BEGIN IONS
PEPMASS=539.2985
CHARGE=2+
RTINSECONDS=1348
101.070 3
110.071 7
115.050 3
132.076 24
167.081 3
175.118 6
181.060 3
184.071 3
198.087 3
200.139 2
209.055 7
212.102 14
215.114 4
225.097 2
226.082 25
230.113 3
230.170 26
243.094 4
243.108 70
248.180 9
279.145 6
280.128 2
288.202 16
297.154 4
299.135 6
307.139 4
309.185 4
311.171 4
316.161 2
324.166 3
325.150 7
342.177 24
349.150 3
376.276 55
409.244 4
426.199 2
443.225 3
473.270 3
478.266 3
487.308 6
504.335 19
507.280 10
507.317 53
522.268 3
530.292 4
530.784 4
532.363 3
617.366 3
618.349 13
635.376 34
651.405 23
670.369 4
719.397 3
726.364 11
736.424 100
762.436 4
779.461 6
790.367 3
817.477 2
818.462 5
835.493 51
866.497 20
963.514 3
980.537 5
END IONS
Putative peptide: NQVTQMK[+229.1629], secure
Modifications: a TMT 6/10/11-plex tag on K7
Precursor mass error: -2.5 ppm
Explained intensity: 68%
Bonds covered: 5 of 6
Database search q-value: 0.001
Protein match: C-1-tetrahydrofolate synthase, cytoplasmic (MTHFD1, A0ABI8A560)
Protein positions: 22-28
Taxon: Felis catus
Stretches of unproven order: N1-Q2
Fragment assignments: 376.28 y(1); 507.32 y(2); 635.38 y(3); 736.42 y(4); 835.49 y(5); 243.11 b(2); 342.18 b(3); 443.23 b(4); 617.37 y(3)-H2O; 618.35 y(3)-NH3; 719.40 y(4)-NH3; 817.48 y(5)-H2O; 818.46 y(5)-NH3; 409.24 y(5)-H2O²⁺; 473.27 y(6)-H2O²⁺; 225.10 b(2)-H2O; 226.08 b(2)-NH3; 324.17 b(3)-H2O; 325.15 b(3)-NH3; 426.20 b(4)-NH3; 215.11 a(2); 530.29 p-H2O²⁺; 530.78 p-NH3²⁺; 212.10 int. TQ-H2O; 230.11 int. TQ; 101.07 imm(Q); 230.17 cleaved tag

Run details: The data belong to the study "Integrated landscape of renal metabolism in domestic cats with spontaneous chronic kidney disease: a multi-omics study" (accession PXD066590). Source organism: Felis catus. Sample details: material: kidney cortex. Protease for the digest: trypsin. Tandem mass spectra were obtained on Orbitrap Fusion Lumos.